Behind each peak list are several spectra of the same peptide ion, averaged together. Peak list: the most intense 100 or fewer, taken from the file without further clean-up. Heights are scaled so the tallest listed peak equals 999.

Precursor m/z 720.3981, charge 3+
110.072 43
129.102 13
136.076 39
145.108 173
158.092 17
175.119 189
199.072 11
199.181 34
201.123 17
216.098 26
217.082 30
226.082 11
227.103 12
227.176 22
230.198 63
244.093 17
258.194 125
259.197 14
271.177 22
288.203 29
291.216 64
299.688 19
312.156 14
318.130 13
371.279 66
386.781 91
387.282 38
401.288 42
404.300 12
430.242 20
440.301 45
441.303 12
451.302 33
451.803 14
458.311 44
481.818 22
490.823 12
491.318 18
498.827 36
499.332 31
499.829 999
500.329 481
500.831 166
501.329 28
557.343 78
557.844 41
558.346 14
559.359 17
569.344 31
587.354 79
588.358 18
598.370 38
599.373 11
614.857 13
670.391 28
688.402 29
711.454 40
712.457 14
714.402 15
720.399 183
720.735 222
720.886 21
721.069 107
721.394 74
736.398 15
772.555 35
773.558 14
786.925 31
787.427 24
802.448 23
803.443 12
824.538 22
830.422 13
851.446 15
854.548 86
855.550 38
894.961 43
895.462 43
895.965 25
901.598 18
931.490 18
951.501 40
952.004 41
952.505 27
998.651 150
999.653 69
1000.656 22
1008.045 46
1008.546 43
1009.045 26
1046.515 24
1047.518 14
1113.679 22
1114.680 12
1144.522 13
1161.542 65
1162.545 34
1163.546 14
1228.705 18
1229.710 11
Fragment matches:
175.119 → y1 +R
288.203 → y2 +I
401.288 → y3 +I
772.555 → y5 +K[iTRAQ4plex]V
386.781 → y5++
901.598 → y6 +E
451.302 → y6++
998.651 → y7 +P
499.829 → y7++
1113.679 → y8 +D
557.343 → y8++
1228.705 → y9 +D
614.857 → y9++
736.398 → y11++ +NE
786.925 → y12++ +T
851.446 → y13++ +E
894.961 → y14++ +S
951.501 → y15++ +L
258.194 → b1 +[iTRAQ4plex]-L
371.279 → b2 +L
458.311 → b3 +S
587.354 → b4 +E
688.402 → b5 +T
802.448 → b6 +N
931.490 → b7 +E
1046.515 → b8 +D
1161.542 → b9 +D
830.422 → b12++ +PEK[iTRAQ4plex]
158.092 → y1-NH3
271.177 → y2-NH3
490.823 → y7-H2O++
491.318 → y7-NH3++
440.301 → b3-H2O
569.344 → b4-H2O
670.391 → b5-H2O
1144.522 → b9-NH3
230.198 → a1
559.359 → a4
714.402 → precursor-H2O+++
720.399 → precursor+++
199.072 → internal-SE-H2O
199.181 → internal-II-CO
201.123 → internal-LS
216.098 → internal-TN
217.082 → internal-SE
226.082 → internal-NE-H2O
227.103 → internal-PE
227.176 → internal-II
244.093 → internal-NE
318.130 → internal-SET
598.370 → internal-PEK[iTRAQ4plex]V
711.454 → internal-PEK[iTRAQ4plex]VI
824.538 → internal-PEK[iTRAQ4plex]VII
145.108 → cleaved tag
259.197 → b1 M+1
387.282 → y5++ M+1
441.303 → b3-H2O M+1
451.803 → y6++ M+1
500.329 → y7++ M+1
500.831 → y7++ M+2
501.329 → y7++ M+3
557.844 → y8++ M+1
558.346 → y8++ M+2
588.358 → b4 M+1
599.373 → internal-PEK[iTRAQ4plex]V M+1
712.457 → internal-PEK[iTRAQ4plex]VI M+1
720.735 → precursor+++ M+1
721.069 → precursor+++ M+2
721.394 → precursor+++ M+3
773.558 → y5 M+1
787.427 → y12++ M+1
803.443 → b6 M+1
895.462 → y14++ M+1
895.965 → y14++ M+2
952.004 → y15++ M+1
952.505 → y15++ M+2
999.653 → y7 M+1
1000.656 → y7 M+2
1047.518 → b8 M+1
1114.680 → y8 M+1
1162.545 → b9 M+1
1163.546 → b9 M+2
1229.710 → y9 M+1
Best candidate: [iTRAQ4plex]-LLSETNEDDPEK[iTRAQ4plex]VIIR
Conf.: very high
Also possible: none found
Modified residues: an iTRAQ 4-plex tag on the N-terminus and an iTRAQ 4-plex tag on K12
Elemental formula: C88[13C]6H159N23[15N]2O32
Monoisotopic mass: 2158.1725 Da
Share of listed intensity explained: 89%
Residues whose order the peaks leave open: none

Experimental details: Sample organism: Plasmodium falciparum. Fragmentation = HCD.